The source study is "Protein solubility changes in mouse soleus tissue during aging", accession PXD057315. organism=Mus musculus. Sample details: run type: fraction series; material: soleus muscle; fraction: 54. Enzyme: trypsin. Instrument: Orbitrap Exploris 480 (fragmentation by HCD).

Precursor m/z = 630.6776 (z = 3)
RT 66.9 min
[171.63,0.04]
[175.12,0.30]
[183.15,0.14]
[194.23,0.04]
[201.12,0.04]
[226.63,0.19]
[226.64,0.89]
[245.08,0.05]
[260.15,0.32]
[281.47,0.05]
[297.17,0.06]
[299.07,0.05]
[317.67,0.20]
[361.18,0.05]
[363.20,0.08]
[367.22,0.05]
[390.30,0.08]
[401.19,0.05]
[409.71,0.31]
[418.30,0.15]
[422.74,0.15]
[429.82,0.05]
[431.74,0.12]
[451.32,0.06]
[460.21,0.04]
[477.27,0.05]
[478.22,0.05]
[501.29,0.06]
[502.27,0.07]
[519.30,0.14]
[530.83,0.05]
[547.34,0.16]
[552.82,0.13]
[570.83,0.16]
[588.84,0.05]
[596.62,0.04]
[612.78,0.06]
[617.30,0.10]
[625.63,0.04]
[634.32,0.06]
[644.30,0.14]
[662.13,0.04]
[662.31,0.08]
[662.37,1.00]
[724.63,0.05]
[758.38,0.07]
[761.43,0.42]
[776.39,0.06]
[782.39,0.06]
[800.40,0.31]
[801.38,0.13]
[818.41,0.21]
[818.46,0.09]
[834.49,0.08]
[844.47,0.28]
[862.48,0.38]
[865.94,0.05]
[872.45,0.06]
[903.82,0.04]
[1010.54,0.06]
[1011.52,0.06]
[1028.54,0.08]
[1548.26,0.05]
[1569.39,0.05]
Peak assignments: y1 at 175.12 | int. VT at 201.12 | int. ED at 245.08 | y4(2+) at 260.15 | y5(2+) at 317.67 | y6(2+) at 361.18 | a1 at 390.30 | y7-NH3(2+) at 401.19 | y7(2+) at 409.71 | b1 at 418.30 | int. DSTR at 460.21 | y4-H2O at 501.29 | y4-NH3 at 502.27 | y4 at 519.30 | b2 at 547.34 | y5-NH3 at 617.30 | y5 at 634.32 | int. PSDSTR at 644.30 | b3 at 662.37 | b4 at 761.43 | y7-H2O at 800.40 | y7-NH3 at 801.38 | y7 at 818.41 | a5 at 834.49 | b5-H2O at 844.47 | b5 at 862.48 | y9-H2O at 1010.54 | y9-NH3 at 1011.52 | y9 at 1028.54
Hits: {"[+304.2071]-IEDVTPIPSDSTRR": 0.99}
Modifications: a TMTpro tag on the N-terminus; Formula: C74[13C]7H137N21[15N]2O28; Calculated monoisotopic mass: 1889.0179 Da; Mass error: -3.7 ppm; Share of listed intensity explained: 62%; Backbone bonds with an ion: 10 of 13; Protein: Small ribosomal subunit protein uS11 (Rps14, P62264); Position in protein: 129-142; Precursor neutral mass: 1889.011 Da; Residues whose order the peaks leave open: P6-I7, S11-R13